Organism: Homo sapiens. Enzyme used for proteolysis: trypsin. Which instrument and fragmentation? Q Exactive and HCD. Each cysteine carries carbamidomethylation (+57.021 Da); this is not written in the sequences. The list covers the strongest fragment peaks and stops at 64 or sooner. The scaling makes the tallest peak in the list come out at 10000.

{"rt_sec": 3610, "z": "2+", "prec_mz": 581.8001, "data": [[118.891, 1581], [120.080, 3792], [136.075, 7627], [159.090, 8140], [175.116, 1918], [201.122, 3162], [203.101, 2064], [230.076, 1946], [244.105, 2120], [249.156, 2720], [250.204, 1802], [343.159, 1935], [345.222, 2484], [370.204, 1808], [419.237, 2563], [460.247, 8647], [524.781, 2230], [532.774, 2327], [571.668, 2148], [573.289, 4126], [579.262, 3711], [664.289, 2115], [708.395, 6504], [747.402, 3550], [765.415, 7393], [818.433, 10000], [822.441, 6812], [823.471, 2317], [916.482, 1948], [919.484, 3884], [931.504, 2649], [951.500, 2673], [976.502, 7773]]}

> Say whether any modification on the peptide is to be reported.
No, none.

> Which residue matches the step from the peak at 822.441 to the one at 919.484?
It works out to 97.043, which fits proline (P) (residue mass 97.053).

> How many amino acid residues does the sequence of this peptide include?
Peptide length = 12 residues.

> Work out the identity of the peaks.
  370.204 y3
  708.395 y7
  765.415 y8
  822.441 y9
  919.484 y10
  460.247 y10^2
  976.502 y11
  244.105 b2
  747.402 y8-H2O
  573.289 parent-NH3^2
  159.090 immonium W

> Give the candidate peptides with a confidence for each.
* WGPGGPAGLHTL (almost certain)

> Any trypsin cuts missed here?
No missed cleavages.

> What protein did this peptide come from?
Leucine-rich repeat neuronal protein 4 (LRRN4, Q8WUT4), residues 116 to 127.